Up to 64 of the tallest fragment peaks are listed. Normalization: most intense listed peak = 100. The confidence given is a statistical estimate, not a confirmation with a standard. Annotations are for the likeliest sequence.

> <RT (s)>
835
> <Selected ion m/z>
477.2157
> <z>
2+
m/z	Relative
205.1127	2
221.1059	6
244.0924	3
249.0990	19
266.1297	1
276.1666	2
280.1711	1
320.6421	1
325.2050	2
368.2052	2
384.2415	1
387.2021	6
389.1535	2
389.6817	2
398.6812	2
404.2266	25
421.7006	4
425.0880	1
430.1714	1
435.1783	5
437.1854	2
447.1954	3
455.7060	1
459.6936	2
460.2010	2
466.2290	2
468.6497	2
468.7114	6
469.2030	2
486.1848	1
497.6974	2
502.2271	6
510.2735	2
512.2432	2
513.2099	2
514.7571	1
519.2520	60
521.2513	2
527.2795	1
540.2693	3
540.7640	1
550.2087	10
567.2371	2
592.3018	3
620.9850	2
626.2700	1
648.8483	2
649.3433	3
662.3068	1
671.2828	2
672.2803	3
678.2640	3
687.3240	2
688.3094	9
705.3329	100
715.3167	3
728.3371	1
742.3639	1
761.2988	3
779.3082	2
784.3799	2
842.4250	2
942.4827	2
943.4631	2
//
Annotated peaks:
221.1059,a2
244.0924,int. DQ
249.0990,b2
276.1666,y2
387.2021,y3-NH3
404.2266,y3
421.7006,y6^2
430.1714,int. WDQ
435.1783,b3
502.2271,y4-NH3
519.2520,y4
550.2087,b4
678.2640,b5
687.3240,y5-H2O
688.3094,y5-NH3
705.3329,y5
761.2988,b6-H2O
779.3082,b6
Peptide call: (pyro)-QHWDQTR
Certainty: 0.99
Other contenders: n/a
Molecular formula: C41H56N14O13
Share of listed intensity explained: 75%
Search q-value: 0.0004

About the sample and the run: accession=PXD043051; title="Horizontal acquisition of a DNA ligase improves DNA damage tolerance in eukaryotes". The sample was obtained from Adineta vaga. enzyme=trypsin. The mass spectrometer was timsTOF Pro.